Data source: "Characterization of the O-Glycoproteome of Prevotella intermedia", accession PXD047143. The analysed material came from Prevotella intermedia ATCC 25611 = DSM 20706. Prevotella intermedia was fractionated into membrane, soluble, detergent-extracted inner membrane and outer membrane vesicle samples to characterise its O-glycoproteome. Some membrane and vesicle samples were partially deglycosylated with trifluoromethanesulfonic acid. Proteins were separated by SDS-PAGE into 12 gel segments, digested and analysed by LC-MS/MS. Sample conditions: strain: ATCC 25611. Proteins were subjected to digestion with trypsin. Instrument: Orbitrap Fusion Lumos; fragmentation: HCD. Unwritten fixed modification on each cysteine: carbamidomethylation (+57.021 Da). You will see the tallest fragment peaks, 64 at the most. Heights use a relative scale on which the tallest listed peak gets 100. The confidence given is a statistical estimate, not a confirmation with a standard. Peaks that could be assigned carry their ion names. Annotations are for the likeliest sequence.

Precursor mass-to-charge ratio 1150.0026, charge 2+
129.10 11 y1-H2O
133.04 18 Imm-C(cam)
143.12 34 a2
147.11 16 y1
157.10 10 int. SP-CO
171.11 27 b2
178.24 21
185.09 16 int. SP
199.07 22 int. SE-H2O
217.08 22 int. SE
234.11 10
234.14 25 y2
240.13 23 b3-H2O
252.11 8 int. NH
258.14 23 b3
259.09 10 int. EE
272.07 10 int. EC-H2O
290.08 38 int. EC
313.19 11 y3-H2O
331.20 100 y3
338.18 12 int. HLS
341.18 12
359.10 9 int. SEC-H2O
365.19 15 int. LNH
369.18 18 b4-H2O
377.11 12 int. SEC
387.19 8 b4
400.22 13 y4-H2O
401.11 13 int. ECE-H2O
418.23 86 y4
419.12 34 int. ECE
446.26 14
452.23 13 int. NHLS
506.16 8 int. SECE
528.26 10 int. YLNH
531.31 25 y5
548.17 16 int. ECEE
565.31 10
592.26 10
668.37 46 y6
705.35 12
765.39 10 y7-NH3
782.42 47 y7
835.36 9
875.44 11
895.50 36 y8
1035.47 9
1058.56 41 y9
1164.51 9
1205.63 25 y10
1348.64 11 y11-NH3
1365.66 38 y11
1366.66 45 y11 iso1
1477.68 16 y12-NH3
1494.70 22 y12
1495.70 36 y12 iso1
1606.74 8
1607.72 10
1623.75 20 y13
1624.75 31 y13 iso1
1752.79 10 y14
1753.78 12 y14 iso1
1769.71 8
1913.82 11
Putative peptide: GLSECEEECFYLNHLSPSK
Conf.: 99%
PTMs: only the fixed ones | Formula: C98H147N25O35S2 | Precursor mass error: -1.1 ppm | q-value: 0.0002 | Observed mass: 2297.991 Da | Residues the ladder does not order: G1-L2